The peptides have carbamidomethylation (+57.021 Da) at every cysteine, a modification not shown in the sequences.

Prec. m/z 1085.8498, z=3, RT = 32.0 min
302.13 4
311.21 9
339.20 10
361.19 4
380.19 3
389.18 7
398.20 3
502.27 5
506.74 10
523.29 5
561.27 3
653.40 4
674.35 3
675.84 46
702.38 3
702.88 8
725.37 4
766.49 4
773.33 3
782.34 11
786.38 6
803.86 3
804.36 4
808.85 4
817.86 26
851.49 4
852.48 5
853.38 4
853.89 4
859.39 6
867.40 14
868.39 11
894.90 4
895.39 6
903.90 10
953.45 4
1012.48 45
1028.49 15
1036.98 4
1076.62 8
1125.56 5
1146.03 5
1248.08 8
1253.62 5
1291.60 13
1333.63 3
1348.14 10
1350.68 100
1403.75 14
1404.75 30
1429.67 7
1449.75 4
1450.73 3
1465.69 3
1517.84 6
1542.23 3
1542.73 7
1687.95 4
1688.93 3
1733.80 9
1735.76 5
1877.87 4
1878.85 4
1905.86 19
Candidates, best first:
1) TAPGAYLSGFGNEFATEAVPGALPEGQNSPQR with a sodium ion in place of a proton (+21.982 Da); the site is not settled - 40%
Neutral mass: 3254.528 Da
Peaks accounted for: internal ATE at 302.13; internal PGAL at 339.20; b5-H2O at 380.19; internal PGAY at 389.18; b5 at 398.20; internal PGAYL at 502.27; y9++ at 506.74; b6 at 561.27; b7 at 674.35; y13++ at 675.84; y14++ at 725.37; y7 at 786.38; y9 at 1012.48; y30+++ at 1028.49; y10 at 1125.56; y22++ at 1146.03; y24++ at 1248.08; y12 at 1253.62; y25++ at 1291.60; y26++ at 1348.14; y13 at 1350.68; y27++ at 1429.67; y14 at 1449.75; y30++ at 1542.23; y30++ isotope at 1542.73; b17 at 1735.76; a19 at 1877.87; b19 at 1905.86

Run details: Organism(s): Myxococcus xanthus. Recorded for this sample: material: cells; treatment: biotin 100 µM and cephalexin 35 µg/ml; time: 4 h; medium: 1% CTT liquid medium; extract: streptavidin enrichment of biotinylated proteins, on-bead tryptic digest. enzyme=trypsin. Mass spectrometer Orbitrap Exploris 480, fragmentation HCD.